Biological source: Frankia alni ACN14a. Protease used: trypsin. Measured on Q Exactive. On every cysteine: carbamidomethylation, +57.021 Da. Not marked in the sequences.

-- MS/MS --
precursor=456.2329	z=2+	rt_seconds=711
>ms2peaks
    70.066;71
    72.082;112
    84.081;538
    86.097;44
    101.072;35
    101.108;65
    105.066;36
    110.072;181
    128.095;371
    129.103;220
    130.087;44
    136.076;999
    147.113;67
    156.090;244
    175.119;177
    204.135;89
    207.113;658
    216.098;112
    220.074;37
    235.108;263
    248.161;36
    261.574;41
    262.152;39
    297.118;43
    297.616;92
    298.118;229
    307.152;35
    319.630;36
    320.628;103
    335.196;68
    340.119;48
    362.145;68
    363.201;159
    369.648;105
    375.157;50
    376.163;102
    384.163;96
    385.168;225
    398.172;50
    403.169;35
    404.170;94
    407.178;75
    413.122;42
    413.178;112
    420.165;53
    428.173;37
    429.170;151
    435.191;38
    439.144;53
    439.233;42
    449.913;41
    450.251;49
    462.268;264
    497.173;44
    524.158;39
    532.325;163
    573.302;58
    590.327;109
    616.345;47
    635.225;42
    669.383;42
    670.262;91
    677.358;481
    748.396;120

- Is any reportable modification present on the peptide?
  Modifications to report: none.

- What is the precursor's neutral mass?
  Taking the proton mass 1.00728 off the m/z and then multiplying by 2 gives 910.451 Da.

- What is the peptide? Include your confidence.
  1. YASQVTSR [99%]

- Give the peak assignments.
  imm V (72.082), imm Q (101.072), imm Y (136.076), y1 (175.119), a2 (207.113), internal-SQ (216.098), b2 (235.108), y2 (262.152), y3 (363.201), y4 (462.268), y5-NH3 (573.302), y5 (590.327), y6 (677.358), y7 (748.396)

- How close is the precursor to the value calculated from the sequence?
  Referenced to the computed m/z of 456.2327, the error is +0.4 ppm.

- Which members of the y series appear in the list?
  y1, y2, y3, y4, y5, y6 and y7.

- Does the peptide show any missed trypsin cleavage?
  Zero.